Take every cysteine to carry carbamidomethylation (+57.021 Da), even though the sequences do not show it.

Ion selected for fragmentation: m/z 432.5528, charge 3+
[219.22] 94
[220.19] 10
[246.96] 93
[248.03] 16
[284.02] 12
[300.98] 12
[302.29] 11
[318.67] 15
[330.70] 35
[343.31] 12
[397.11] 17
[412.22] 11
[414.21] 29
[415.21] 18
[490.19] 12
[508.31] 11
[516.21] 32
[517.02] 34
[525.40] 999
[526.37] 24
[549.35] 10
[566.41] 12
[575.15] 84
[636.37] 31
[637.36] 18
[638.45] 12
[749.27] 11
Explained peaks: none
Peptide call: no peptide assigned

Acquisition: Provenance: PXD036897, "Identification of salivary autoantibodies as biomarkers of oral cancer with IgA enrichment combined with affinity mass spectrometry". Sample species: Homo sapiens. Experimental condition: run type: fraction series; strain: OECM-1 and SCC4 cell lysate (mixed); material: antigens immunoprecipitated with salivary IgA; treatment: pull-down with pooled salivary IgA (peptide M beads); extract: SDS-PAGE in-gel tryptic digest; fraction: gel slice 09. Protease used: trypsin. Instrument: LTQ Orbitrap XL; fragmentation: CID. Fragments were measured at unit resolution, so match them within 0.5 m/z.